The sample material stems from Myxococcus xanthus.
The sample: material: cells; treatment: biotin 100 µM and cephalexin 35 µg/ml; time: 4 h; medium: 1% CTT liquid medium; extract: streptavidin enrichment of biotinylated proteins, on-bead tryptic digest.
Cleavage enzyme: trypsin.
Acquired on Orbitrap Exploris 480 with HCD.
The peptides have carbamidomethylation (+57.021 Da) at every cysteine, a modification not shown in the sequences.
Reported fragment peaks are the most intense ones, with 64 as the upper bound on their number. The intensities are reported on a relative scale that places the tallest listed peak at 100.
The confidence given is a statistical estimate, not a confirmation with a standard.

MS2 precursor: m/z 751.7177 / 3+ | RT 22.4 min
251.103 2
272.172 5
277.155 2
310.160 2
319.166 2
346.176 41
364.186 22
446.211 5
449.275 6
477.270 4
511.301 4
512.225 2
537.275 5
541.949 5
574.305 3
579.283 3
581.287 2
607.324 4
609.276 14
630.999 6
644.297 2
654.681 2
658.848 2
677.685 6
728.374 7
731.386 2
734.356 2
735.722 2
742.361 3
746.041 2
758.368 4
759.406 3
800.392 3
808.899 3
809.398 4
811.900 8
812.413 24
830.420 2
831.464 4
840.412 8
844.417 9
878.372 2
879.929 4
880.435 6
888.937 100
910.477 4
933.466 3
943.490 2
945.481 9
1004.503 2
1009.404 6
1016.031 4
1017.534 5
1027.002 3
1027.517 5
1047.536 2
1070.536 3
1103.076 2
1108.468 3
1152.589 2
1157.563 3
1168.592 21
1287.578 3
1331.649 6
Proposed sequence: LSYLPGPGHYPQVERPAETAA - secure, 99%
Mods: none; Calculated monoisotopic mass: 2252.1226 Da; Precursor error: +3.9 ppm; Explained intensity: 62%; Bonds covered: 10 of 20; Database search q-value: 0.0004; Cleavage: one end was not made by the enzyme; Stretches of unproven order: P7-H9, P11-Q12, E14-A21
Matched peaks:
- 844.42: y8
- 943.49: y9
- 1168.59: y11
- 1331.65: y12
- 811.90: y15²⁺
- 840.41: y16²⁺
- 888.94: y17²⁺
- 945.48: y18²⁺
- 1027.00: y19²⁺
- 1070.54: y20²⁺
- 364.19: b3
- 477.27: b4
- 879.93: y17-H2O²⁺
- 880.44: y17-NH3²⁺
- 346.18: b3-H2O
- 449.28: a4
- 746.04: p-NH3³⁺
- 251.10: int SY
- 277.16: int YL
- 609.28: int PGPGHY